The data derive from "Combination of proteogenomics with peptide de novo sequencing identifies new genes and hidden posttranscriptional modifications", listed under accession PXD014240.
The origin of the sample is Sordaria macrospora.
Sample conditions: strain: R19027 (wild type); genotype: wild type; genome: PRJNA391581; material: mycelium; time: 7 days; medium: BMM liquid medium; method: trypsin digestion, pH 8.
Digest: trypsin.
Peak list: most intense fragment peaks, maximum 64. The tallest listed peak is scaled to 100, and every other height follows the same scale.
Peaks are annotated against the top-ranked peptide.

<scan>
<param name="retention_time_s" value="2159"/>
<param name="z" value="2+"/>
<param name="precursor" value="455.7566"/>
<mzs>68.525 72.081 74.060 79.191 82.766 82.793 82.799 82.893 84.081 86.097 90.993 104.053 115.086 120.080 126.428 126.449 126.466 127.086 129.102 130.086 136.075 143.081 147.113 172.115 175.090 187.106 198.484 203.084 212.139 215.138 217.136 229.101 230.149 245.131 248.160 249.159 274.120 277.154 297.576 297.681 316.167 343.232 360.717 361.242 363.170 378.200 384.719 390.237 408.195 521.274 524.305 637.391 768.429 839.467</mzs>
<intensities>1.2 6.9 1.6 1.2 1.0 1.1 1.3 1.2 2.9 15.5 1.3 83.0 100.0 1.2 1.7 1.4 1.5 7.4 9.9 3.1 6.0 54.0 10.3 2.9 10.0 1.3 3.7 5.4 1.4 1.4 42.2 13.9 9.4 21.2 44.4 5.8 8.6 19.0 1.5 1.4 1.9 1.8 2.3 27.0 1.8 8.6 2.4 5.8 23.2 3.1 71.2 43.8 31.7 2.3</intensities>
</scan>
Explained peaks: 147.113 is y1 +K; 248.160 is y2 +T; 361.242 is y3 +L; 524.305 is y4 +Y; 637.391 is y5 +I; 768.429 is y6 +M; 384.719 is y6^2+; 839.467 is y7 +A; 143.081 is b2 +AA; 274.120 is b3 +M; 129.102 is y1-H2O; 130.086 is y1-NH3; 230.149 is y2-H2O; 343.232 is y3-H2O; 115.086 is a2; 175.090 is AM-CO internal; 203.084 is AM internal; 215.138 is LT internal; 217.136 is MI-CO internal; 245.131 is MI internal; 249.159 is IY-CO internal; 277.154 is IY internal; 316.167 is AMI internal; 378.200 is YLT internal; 390.237 is IYL internal; 408.195 is MIY internal; 521.274 is MIYL internal; 74.060 is T immonium; 84.081 is K-NH3 immonium; 86.097 is L/I immonium; 104.053 is M immonium; 136.075 is Y immonium
Plausible peptides:
1. AAMIYLTK - 99%
Modifications: none; Formula: C42H71N9O11S; Calculated monoisotopic mass: 909.4994 Da; Intensity explained: 92%; Cleavages seen: 7 of 7; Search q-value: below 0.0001